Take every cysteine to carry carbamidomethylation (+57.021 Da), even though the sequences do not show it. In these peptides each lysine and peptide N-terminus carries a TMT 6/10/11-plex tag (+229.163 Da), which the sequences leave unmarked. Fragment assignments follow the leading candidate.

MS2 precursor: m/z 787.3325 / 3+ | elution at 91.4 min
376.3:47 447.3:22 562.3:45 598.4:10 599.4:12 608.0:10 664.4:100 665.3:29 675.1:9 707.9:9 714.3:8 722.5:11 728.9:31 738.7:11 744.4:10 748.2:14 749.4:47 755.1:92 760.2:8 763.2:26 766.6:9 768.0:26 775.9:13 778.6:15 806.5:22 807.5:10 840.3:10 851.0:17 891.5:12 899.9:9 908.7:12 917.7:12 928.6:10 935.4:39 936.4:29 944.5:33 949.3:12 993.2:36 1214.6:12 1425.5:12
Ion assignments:
m/z 376.3: y1
m/z 447.3: y2
m/z 562.3: y3
m/z 806.5: y5
m/z 935.4: y6
m/z 917.7: y14++
m/z 1425.5: b10
m/z 899.9: b13++
m/z 993.2: b15++
m/z 768.0: y12-H3PO4++
m/z 608.0: b9-H3PO4++
m/z 664.4: b10-H3PO4++
m/z 728.9: b11-H3PO4++
m/z 851.0: b13-H3PO4++
m/z 755.1: p-H3PO4+++
m/z 807.5: y5 iso1
m/z 936.4: y6 iso1
Leading candidate: ES[Phospho]SDSTNT[Phospho]TIEDEDAK
ID confidence: 10%
Alternative assignments: ES[Phospho]SDS[Phospho]TNTTIEDEDAK, 10%; ESS[Phospho]DSTNT[Phospho]TIEDEDAK, 10%; ESS[Phospho]DS[Phospho]TNTTIEDEDAK, 10%
The fragments leave the site open.
Observed mass: 2358.976 Da

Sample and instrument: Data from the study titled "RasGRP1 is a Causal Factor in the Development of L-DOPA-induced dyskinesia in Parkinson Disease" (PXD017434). The analysed material came from Mus musculus. The sample: material: striatum; treatment: L-DOPA; extract: phosphopeptide enrichment (Fe-NTA). The enzyme used for digestion was trypsin. Spectra were recorded on Orbitrap Fusion using CID fragmentation. Fragment masses are of low resolution, good to about 0.5 m/z.